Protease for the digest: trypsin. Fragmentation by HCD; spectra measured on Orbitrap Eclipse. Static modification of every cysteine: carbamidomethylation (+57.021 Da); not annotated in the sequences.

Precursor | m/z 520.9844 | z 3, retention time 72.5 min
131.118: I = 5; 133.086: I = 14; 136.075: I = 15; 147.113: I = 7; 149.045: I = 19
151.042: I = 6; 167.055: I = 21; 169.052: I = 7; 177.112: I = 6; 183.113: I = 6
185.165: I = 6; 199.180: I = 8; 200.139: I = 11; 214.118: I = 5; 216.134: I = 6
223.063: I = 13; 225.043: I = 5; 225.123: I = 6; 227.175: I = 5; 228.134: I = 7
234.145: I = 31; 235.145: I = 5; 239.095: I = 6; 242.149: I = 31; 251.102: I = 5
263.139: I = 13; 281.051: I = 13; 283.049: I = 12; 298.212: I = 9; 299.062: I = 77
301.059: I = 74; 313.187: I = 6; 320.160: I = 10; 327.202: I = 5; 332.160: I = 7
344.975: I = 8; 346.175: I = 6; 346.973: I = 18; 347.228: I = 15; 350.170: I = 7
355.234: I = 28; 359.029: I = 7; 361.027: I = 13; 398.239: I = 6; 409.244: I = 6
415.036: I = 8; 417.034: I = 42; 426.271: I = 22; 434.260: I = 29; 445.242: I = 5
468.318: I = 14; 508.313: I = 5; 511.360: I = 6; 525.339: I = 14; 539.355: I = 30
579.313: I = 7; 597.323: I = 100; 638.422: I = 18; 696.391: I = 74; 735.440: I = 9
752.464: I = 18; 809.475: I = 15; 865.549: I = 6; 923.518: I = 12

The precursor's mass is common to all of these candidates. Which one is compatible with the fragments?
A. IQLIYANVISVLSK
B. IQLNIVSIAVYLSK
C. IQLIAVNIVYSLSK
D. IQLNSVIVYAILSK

C (IQLIAVNIVYSLSK). b and y ions that find a matching peak: 6 for A, 5 for B, 15 for C and 5 for D.

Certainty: very strong
Peaks accounted for: 597.32 -> y5+, 696.39 -> y6+, 234.15 -> y2+, 242.15 -> b2+, 539.36 -> b5+, 434.26 -> y4+, 355.23 -> b3+, 426.27 -> int(QLIA), 752.46 -> b7+, 638.42 -> b6+, 809.48 -> y7+, 347.23 -> y3+, 136.08 -> immonium Y, 468.32 -> b4+, 263.14 -> int(VY), 923.52 -> y8+, 200.14 -> int(NI-CO), 298.21 -> int(LIA), 735.44 -> b7-NH3+, 199.18 -> int(LI-CO), 332.16 -> int(VYS-H2O), 228.13 -> int(NI), 350.17 -> int(VYS), 147.11 -> y1+, 579.31 -> y5-H2O+, 511.36 -> a5+, 216.13 -> y2-H2O+, 865.55 -> b8+, 398.24 -> int(IAVN), 225.12 -> b2-NH3+, 214.12 -> int(VN), 235.15 -> int(VY-CO), 251.10 -> int(YS), 327.20 -> int(VNI), 227.18 -> int(LI)